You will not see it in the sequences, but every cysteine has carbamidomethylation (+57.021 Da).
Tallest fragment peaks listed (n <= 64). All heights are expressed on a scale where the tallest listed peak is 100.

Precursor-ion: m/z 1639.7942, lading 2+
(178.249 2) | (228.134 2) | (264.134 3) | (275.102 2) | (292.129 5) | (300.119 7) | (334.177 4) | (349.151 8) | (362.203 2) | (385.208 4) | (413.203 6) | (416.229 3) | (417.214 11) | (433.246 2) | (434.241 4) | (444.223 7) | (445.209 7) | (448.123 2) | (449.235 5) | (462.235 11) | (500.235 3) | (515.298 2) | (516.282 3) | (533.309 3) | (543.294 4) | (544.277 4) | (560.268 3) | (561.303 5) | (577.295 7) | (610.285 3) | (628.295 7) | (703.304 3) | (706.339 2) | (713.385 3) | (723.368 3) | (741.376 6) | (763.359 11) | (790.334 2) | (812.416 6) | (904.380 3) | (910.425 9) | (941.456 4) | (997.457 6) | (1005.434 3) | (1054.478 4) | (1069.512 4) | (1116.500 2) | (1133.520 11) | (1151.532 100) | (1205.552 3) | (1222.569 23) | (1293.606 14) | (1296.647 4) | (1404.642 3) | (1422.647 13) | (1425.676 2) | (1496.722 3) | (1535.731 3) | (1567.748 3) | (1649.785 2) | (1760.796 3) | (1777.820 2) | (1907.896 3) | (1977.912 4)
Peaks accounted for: 362.203 is y3; 449.235 is y4; 577.295 is y5; 706.339 is y6; 763.359 is y7; 910.425 is y8; 997.457 is y9; 1054.478 is y10; 1151.532 is y11; 1222.569 is y12; 1293.606 is y13; 1422.647 is y14; 1535.731 is y15; 1649.785 is y16; 1777.820 is y17; 1977.912 is y19; 292.129 is b2; 349.151 is b3; 462.235 is b4; 561.303 is b5; 560.268 is y5-NH3; 1133.520 is y11-H2O; 1205.552 is y12-NH3; 1404.642 is y14-H2O; 1760.796 is y17-NH3; 275.102 is b2-NH3; 444.223 is b4-H2O; 445.209 is b4-NH3; 543.294 is b5-H2O; 544.277 is b5-NH3; 264.134 is a2; 434.241 is a4; 533.309 is a5; 228.134 is int NI; 300.119 is int PSD; 334.177 is int YGL; 385.208 is int ALAE; 413.203 is int PSDI; 433.246 is int YGLV; 500.235 is int PSDIS
Peptide: QYGLVPSDISGALAEQNIEAAPGSFGEQSNTK (99%)
Modifications: none
Mass error: -0.0 ppm
Bond coverage: 20 of 31
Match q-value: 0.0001

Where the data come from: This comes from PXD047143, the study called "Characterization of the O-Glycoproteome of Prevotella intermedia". Sample: Prevotella intermedia ATCC 25611 = DSM 20706. Conditions of this sample: strain: ATCC 25611. Enzymatic digestion was performed using trypsin. The measurements were made on Orbitrap Fusion Lumos.